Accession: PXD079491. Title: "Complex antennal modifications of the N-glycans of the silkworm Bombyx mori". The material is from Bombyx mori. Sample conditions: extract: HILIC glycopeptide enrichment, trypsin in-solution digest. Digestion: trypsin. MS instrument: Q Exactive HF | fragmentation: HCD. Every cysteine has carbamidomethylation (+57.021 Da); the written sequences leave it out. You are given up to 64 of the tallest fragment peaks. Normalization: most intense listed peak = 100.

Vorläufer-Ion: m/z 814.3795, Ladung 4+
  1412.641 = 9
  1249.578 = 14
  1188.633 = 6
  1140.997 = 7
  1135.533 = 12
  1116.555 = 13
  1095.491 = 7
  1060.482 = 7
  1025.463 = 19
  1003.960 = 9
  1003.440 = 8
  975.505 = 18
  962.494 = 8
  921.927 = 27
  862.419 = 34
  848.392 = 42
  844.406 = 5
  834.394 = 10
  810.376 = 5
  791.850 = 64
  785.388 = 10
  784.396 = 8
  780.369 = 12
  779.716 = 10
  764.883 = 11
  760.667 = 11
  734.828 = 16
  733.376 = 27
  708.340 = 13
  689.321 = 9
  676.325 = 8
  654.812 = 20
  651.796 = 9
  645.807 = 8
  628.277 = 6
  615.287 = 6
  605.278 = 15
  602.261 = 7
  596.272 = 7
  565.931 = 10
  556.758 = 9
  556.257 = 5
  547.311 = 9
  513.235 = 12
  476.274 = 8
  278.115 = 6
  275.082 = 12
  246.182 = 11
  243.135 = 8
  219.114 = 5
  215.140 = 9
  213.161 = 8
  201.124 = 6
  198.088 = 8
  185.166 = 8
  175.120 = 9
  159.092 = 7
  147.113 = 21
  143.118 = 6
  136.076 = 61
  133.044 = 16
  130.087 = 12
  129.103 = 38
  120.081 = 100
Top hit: RN(-17.03)GFFAHPDPSVCNIFYNCIEGEATEVK (medium)
Fragment matches:
120.081: imm. F
129.103: y1-H2O
130.087: y1-NH3
133.044: imm. C(cam)
136.076: imm. Y
147.113: y1
215.140: internal IE-CO
219.114: internal FA
243.135: internal IE
246.182: y2
275.082: internal CN
278.115: internal YN
476.274: y4
513.235: b9^2+
547.311: y5
565.931: b15^3+
596.272: b11-H2O^2+
645.807: b12-H2O^2+
654.812: b12^2+
676.325: b6
733.376: y7
734.828: b13^2+
760.667: b19^3+
791.850: b14^2+
844.406: y8-H2O
848.392: b15^2+
862.419: y8
921.927: b16^2+
975.505: y9
1025.463: b9
1060.482: b18^2+
1135.533: y10
1249.578: y11
1412.641: y12